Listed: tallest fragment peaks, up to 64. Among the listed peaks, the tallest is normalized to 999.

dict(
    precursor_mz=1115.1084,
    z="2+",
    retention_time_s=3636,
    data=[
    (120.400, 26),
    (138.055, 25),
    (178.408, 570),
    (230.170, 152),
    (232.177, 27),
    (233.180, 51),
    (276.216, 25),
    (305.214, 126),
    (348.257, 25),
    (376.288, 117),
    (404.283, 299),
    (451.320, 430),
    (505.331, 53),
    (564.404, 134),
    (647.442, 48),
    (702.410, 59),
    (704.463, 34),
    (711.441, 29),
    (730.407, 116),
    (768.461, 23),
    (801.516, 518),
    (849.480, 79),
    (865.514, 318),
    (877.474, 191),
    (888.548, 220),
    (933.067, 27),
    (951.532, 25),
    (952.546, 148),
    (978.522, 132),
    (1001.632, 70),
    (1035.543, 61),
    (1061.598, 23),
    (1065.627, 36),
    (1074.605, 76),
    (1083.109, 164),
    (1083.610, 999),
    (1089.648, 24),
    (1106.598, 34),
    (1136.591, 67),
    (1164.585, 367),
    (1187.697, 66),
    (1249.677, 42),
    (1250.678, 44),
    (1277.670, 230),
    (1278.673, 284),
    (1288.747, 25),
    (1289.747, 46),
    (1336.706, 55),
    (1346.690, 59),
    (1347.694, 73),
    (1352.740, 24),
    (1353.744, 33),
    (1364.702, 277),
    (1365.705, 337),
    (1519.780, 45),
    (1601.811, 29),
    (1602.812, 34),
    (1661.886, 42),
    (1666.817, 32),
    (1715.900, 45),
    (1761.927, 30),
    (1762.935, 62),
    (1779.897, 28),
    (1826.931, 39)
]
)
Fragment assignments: 305.214 -> intact tag | 376.288 -> a1 | 404.283 -> b1 | 451.320 -> y1 | 505.331 -> b2 | 564.404 -> y2 | 647.442 -> y3-CH4SO | 702.410 -> a5 | 704.463 -> y4-CH4SO | 711.441 -> y3 | 730.407 -> b5 | 768.461 -> y4 | 801.516 -> y5-CH4SO | 849.480 -> a6 | 865.514 -> y5 | 877.474 -> b6 | 888.548 -> y6-CH4SO | 952.546 -> y6 | 978.522 -> b7 | 1001.632 -> y7-CH4SO | 1035.543 -> b8 | 1065.627 -> y7 | 1083.109 -> p-CH4SO++ | 1106.598 -> p-NH3++ | 1136.591 -> a9 | 1164.585 -> b9 | 1187.697 -> y9-CH4SO | 1249.677 -> a10 | 1250.678 -> a10 M+1 | 1277.670 -> b10 | 1278.673 -> b10 M+1 | 1288.747 -> y10-CH4SO | 1336.706 -> a11 | 1346.690 -> b11-H2O | 1347.694 -> b11-H2O M+1 | 1352.740 -> y10 | 1353.744 -> y10 M+1 | 1364.702 -> b11 | 1365.705 -> b11 M+1 | 1601.811 -> b14-CH4SO | 1602.812 -> b14-CH4SO M+1 | 1761.927 -> y15-CH4SO | 1762.935 -> y15-CH4SO M+1
Putative peptide: [TMTpro]-VTN[Ammonia-loss]GAFTGEISPGM[Oxidation]IK[TMTpro] [fair]
Measured neutral mass: 2228.202 Da

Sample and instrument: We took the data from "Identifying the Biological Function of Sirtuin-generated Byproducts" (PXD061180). The analysed material came from Homo sapiens. The proteins had been digested by trypsin. Instrument: Orbitrap Fusion Lumos, HCD.